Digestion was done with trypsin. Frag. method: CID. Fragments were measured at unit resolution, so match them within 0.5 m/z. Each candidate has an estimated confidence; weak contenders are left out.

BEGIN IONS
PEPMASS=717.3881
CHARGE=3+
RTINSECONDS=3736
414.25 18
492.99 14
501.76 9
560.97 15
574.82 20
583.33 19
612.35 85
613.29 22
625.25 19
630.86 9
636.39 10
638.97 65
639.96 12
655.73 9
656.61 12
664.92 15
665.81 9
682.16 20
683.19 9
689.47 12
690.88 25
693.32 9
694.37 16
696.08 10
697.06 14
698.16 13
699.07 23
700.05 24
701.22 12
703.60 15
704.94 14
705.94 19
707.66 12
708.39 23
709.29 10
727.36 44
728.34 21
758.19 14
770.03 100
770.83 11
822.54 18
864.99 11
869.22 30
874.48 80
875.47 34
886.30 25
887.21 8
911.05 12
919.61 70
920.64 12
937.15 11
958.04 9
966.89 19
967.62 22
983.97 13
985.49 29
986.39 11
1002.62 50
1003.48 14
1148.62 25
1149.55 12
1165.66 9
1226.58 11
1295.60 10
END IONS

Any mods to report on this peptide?
No, none to report.

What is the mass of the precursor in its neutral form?
By the relation M = (m/z − 1.00728) × 3, M is 2149.142 Da.

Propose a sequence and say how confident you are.
  AIKPILGEYYQFDPTPVAK (very high, 99%)

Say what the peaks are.
y4 414.25, y6 612.35, y7 727.36, y8 874.48, y9 2+ 501.76, y10 1165.66, y10 2+ 583.33, y11 2+ 664.92, y13 2+ 758.19, y16 2+ 919.61, y17 2+ 983.97, b6 636.39, b8 822.54, b10 1148.62, b11 2+ 638.97, b13 2+ 770.03, b15 2+ 869.22, b9 or y9-NH3 985.49, b18 2+ or y9 1002.62, y6 isotope 613.29, y7 isotope 728.34, y8 isotope 875.47, b10 isotope 1149.55

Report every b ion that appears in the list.
b6, b8, b10, b11, b13 and b15.

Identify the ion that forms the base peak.
m/z 770.03 is assigned as b13 2+, that is, the first 13 residues (AIKPILGEYYQFD), charge 2+.